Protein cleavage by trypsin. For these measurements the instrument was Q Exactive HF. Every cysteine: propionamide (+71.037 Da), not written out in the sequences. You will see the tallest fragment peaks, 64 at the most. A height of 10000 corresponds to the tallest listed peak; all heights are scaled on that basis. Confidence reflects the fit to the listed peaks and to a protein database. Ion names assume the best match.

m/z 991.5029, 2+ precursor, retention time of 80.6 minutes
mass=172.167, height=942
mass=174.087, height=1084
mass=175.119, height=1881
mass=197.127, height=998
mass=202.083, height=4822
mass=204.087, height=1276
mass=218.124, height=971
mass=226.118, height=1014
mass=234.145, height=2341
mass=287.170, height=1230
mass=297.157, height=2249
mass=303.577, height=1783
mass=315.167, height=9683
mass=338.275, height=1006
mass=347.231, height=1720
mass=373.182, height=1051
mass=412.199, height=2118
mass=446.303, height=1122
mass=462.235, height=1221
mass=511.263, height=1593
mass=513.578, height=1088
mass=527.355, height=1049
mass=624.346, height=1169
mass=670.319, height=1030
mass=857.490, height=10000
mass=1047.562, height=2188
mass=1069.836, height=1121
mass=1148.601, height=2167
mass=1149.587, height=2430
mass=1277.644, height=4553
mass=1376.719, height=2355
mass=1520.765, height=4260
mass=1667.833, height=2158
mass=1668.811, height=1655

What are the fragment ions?
174.087,a2
202.083,b2
234.145,y2
287.170,a3
297.157,b3-H2O
315.167,b3
347.231,y3
412.199,PWQ internal
446.303,y4
462.235,b4
511.263,PWQV internal
624.346,PWQVL internal
857.490,y7
1047.562,y8
1148.601,y9
1277.644,y10
1376.719,y11
1520.765,y13
1667.833,y14

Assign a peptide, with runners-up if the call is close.
NSLFGSVETW[+3.9949]PWQVLSK
Probability correct: 0.90

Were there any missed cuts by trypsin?
None were missed.

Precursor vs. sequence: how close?
Against the calculated m/z of 991.5045, the error is -1.7 ppm.